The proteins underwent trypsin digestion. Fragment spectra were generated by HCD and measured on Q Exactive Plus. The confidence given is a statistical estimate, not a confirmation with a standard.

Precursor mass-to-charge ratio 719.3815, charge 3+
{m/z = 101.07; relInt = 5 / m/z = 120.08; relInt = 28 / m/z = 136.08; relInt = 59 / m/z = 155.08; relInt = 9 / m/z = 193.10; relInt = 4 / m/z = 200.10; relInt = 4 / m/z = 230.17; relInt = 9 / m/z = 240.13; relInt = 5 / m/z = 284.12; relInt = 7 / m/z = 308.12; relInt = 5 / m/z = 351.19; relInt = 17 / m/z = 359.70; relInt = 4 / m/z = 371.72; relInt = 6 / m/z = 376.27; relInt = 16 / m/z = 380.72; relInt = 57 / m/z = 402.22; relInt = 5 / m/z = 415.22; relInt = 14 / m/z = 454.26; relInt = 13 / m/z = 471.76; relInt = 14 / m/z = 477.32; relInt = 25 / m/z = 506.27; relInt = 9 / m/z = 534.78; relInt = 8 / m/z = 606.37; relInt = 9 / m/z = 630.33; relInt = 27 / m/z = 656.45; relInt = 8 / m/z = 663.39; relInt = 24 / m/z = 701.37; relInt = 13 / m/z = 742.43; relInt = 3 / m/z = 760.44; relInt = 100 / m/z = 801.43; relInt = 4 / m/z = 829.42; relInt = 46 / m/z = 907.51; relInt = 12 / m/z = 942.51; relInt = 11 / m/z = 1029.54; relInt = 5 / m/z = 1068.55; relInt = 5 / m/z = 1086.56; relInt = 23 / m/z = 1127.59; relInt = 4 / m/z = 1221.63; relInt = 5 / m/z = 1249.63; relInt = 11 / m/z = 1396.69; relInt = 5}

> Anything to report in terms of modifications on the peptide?
Yes, the peptide bears a TMT 6/10/11-plex tag on the N-terminus and a TMT 6/10/11-plex tag on K16.

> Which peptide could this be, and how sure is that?
(+229.16)-GDLDAQLSGYFPGETK(+229.16)
Estimated probability: 0.99

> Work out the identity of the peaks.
{"101.07": "Q immonium", "120.08": "F immonium", "136.08": "Y immonium", "155.08": "int. PG", "200.10": "int. AQ", "230.17": "tag ion", "284.12": "int. PGE", "308.12": "int. SGY", "371.72": "y5-18(2+)", "376.27": "y1", "380.72": "y5(2+)", "402.22": "b2", "454.26": "y6(2+)", "477.32": "y2", "606.37": "y3", "630.33": "b4", "663.39": "y4", "701.37": "b5", "742.43": "y5-18", "760.44": "y5", "801.43": "a6", "829.42": "b6", "907.51": "y6", "942.51": "b7", "1029.54": "b8", "1068.55": "b9-18", "1086.56": "b9", "1127.59": "y8", "1221.63": "a10", "1249.63": "b10", "1396.69": "b11"}

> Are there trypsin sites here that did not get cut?
No missed cleavages.

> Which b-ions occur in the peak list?
b2, b4, b5, b6, b7, b8, b9, b10 and b11.

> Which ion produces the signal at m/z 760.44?
Peak m/z 760.44 -> y5: the last 5 residues (PGETK), charge 1+.

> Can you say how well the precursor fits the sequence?
The expected m/z is 719.3807, making the error +1.1 ppm.